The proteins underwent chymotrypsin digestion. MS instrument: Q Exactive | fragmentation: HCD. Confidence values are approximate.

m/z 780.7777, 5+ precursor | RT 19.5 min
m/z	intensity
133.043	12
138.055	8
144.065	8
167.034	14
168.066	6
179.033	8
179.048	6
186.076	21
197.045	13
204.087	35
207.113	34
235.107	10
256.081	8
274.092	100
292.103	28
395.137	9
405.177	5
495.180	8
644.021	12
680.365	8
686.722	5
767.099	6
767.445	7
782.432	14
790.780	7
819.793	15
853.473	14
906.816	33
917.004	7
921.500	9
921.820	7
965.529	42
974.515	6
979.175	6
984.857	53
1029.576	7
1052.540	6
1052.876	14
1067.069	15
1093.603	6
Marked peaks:
mz,ion
782.432,y13^2+
917.004,y16^2+
965.529,y17^2+
644.021,y17^3+
1029.576,y18^2+
686.722,y18^3+
1093.603,y19^2+
767.099,y20^3+
790.780,y21^3+
819.793,y22^3+
853.473,y23^3+
906.816,y24^3+
235.107,b2
395.137,b3
207.113,a2
138.055,ox HexNAc fragment
144.065,ox HexNAc fragment
168.066,ox HexNAc-2H2O
186.076,ox HexNAc-H2O
204.087,ox HexNAc
274.092,ox NeuAc-H2O
292.103,ox NeuAc
984.857,Y0^3+
1052.540,Y1^3+
133.043,imm C(cam)
1052.876,Y1^3+ M+1
Proposed sequence: SFC[+57.0215]TSAIQKPPTAPPERQPQVDRTKL plus O-linked sugar of composition HexNAc1Hex1NeuAc2 (+947.323 Da), site not determined
Assignment confidence: strong